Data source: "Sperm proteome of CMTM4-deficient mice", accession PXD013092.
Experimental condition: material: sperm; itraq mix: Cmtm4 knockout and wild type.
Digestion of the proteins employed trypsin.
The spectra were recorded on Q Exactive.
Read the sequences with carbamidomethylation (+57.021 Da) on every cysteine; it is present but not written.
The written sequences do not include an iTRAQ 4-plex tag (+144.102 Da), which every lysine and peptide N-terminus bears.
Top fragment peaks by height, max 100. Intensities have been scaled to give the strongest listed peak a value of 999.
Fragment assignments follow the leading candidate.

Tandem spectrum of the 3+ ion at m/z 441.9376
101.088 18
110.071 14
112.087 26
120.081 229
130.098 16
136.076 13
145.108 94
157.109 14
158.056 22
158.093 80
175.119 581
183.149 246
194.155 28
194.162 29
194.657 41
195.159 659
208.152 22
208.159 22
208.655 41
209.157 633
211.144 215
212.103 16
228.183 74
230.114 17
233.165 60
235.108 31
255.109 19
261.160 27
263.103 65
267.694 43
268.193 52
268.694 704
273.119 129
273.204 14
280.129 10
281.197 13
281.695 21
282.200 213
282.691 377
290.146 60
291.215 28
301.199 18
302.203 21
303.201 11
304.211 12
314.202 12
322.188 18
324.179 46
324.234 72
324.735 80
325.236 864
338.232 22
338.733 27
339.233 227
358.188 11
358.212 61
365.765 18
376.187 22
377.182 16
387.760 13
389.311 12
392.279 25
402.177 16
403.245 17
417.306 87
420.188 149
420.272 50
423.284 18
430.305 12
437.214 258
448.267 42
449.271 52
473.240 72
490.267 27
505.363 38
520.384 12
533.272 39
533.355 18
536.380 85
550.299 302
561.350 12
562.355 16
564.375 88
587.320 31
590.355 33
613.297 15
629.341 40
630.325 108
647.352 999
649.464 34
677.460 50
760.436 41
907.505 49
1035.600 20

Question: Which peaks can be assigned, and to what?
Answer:
m/z 175.119: y1
m/z 290.146: y2
m/z 437.214: y3
m/z 550.299: y4
m/z 647.352: y5
m/z 324.179: y5++
m/z 760.436: y6
m/z 907.505: y7
m/z 417.306: b1
m/z 209.157: b1++
m/z 564.375: b2
m/z 282.691: b2++
m/z 677.460: b3
m/z 339.233: b3++
m/z 387.760: b4++
m/z 157.109: y1-H2O
m/z 158.093: y1-NH3
m/z 273.119: y2-NH3
m/z 420.188: y3-NH3
m/z 533.272: y4-NH3
m/z 629.341: y5-H2O
m/z 630.325: y5-NH3
m/z 389.311: a1
m/z 536.380: a2
m/z 649.464: a3
m/z 183.149: internal LP-CO
m/z 211.144: internal LP
m/z 233.165: internal FL-CO
m/z 235.108: internal FD-CO
m/z 261.160: internal FL
m/z 263.103: internal FD
m/z 358.212: internal FLP
m/z 376.187: internal LFD
m/z 473.240: internal PLFD
m/z 112.087: immonium R-NH3
m/z 120.081: immonium F
m/z 145.108: whole tag

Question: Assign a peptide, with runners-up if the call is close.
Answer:
1. KFLPLFDR (0.99)

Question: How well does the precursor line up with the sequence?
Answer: Computed m/z 441.9391, giving -3.4 ppm error.

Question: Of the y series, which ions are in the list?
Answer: y1, y2, y3, y4, y5, y6 and y7.

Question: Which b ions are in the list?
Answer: b1, b2, b3 and b4.